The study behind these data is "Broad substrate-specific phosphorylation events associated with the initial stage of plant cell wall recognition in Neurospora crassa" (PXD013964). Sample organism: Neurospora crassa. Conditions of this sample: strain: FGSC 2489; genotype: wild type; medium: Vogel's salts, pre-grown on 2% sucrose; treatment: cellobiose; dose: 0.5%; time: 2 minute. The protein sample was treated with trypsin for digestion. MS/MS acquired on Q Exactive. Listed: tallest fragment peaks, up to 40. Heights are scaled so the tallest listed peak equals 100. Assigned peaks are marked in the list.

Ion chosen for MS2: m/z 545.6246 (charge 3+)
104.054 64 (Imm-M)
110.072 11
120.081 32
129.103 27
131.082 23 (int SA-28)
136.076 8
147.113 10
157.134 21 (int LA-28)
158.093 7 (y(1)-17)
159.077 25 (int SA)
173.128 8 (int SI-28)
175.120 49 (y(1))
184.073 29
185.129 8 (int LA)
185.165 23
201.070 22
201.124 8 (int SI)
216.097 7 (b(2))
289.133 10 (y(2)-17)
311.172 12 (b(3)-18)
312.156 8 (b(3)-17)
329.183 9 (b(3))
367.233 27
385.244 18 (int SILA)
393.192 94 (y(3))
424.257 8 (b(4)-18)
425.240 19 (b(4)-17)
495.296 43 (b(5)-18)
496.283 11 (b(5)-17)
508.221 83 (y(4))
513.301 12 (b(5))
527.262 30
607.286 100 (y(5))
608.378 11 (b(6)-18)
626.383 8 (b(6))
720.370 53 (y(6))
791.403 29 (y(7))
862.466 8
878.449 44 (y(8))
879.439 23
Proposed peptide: QSILAIMSALVDSMR (high)
Mods: none
Formula: C69H123N19O22S2
Calculated mass: 1633.8531 Da
Explained intensity: 76%
Bond coverage: 11 of 14
From protein: Nucleoporin-9 (nup-9, V5IRD3)
Protein positions: 695-709
Protein's organism: Neurospora crassa
Precursor neutral mass: 1633.852 Da
Order not fixed by the main ion series: Q1-S2, L4-A5, S13-M14